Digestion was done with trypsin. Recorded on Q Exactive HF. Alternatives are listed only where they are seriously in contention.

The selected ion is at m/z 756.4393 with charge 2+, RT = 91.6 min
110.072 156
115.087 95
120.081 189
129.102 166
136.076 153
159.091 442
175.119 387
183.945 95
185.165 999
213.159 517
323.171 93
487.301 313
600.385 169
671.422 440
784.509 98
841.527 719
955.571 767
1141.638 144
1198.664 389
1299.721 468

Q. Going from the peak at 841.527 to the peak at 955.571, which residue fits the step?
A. Gap of 114.044 observed, consistent with residue mass 114.043 for asparagine (N).

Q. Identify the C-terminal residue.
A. Arginine, R.

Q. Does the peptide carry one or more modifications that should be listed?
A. The answer is no.

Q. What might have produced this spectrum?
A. {"VITGWNGLAIGALAR": "secure, 98%"}

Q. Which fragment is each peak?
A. 159.091 [W immonium] | 175.119 [y1] | 185.165 [a2] | 213.159 [b2] | 487.301 [y5] | 600.385 [y6] | 671.422 [y7] | 784.509 [y8] | 841.527 [y9] | 955.571 [y10] | 1141.638 [y11] | 1198.664 [y12] | 1299.721 [y13]

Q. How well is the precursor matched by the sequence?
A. The expected m/z is 756.4383, making the error +1.4 ppm.